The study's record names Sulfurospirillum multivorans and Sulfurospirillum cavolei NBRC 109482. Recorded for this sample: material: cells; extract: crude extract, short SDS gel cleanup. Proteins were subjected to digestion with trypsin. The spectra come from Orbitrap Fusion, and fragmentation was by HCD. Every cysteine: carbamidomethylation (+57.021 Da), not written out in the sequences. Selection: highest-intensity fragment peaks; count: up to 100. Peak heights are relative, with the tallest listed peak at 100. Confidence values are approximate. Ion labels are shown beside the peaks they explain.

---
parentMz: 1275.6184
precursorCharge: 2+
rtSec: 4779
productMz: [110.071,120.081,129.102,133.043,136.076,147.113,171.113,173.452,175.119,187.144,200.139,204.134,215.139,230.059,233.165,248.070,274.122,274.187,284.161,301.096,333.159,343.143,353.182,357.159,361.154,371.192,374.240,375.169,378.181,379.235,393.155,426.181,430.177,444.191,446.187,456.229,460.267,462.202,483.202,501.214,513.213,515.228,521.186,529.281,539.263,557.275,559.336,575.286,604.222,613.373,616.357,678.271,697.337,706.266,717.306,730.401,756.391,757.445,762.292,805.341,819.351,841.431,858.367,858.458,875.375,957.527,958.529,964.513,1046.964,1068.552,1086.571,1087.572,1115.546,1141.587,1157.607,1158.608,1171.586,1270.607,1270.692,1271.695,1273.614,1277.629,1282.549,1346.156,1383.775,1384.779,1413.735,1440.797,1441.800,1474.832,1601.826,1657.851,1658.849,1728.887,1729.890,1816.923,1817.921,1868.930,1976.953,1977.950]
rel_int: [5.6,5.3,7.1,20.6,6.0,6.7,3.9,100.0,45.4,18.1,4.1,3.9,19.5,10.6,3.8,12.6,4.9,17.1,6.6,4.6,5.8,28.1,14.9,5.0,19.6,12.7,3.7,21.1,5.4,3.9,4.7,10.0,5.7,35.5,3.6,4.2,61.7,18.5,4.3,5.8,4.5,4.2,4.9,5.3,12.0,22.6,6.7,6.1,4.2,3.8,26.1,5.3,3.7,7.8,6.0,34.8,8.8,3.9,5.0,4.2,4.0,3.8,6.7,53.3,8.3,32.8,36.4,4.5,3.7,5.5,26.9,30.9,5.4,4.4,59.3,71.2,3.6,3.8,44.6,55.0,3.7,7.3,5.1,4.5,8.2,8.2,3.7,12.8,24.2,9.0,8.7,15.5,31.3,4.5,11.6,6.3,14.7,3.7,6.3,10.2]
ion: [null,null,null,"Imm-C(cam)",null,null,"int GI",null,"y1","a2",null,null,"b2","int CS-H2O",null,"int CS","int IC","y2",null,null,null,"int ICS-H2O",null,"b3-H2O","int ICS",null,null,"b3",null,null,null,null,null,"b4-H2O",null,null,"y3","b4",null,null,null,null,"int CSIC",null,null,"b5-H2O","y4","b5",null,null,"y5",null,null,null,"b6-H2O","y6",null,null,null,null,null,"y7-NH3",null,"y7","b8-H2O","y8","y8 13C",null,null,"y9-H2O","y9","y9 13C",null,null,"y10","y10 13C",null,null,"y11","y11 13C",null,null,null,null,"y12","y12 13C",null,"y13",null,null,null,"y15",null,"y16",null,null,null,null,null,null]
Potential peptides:
  TICSICSAGCGIIAEVQNGVWVR [very high]
Modified residues: only the fixed ones; Theoretical neutral mass: 2549.2189 Da; Error: +1.3 ppm; Explained intensity: 65%; Cleavages seen: 19 of 22; Protein match: Formate dehydrogenase, catalytic subunit alpha FdhA (fdhA3, A0AA86AQU3); Residues: 60-82; Protein's organism: Sulfurospirillum multivorans; Precursor neutral mass: 2549.222 Da; Residues the ladder does not order: T1-I2, C6-S7, G9-C10